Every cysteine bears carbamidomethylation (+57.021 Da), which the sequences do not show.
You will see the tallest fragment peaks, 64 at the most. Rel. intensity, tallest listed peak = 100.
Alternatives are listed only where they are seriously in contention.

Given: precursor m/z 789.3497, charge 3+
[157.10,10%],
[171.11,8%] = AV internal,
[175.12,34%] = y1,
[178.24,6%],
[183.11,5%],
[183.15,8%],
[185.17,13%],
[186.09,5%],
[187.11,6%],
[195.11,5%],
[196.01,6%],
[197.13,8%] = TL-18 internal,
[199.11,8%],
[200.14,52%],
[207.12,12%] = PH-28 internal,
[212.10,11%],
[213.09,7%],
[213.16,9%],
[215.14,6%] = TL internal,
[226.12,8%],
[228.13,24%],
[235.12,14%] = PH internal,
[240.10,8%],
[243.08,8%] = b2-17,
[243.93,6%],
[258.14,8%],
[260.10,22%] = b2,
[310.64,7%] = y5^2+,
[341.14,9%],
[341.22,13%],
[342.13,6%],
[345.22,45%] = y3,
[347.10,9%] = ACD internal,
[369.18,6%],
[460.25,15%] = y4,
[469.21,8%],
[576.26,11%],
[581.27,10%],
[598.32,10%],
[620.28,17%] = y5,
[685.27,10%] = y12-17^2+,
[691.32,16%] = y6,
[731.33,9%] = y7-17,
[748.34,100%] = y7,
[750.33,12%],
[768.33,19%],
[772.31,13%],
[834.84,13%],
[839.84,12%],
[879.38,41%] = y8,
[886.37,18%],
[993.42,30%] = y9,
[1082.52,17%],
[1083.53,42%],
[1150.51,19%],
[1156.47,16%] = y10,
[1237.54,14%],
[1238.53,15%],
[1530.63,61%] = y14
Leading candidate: MQQTLPHGSTEYNMGACDAVR (confidence 99%)
PTMs: only the fixed ones
Intensity explained: 51%
Bond coverage: 11 of 20
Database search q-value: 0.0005
Neutral mass: 2365.027 Da
Order not shown by the fragments: M1-Q2, Q3-H7, G8-E11, A19-V20

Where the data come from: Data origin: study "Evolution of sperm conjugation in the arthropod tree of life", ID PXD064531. Peptides were generated by digestion with trypsin. The instrument used was Orbitrap Fusion Lumos.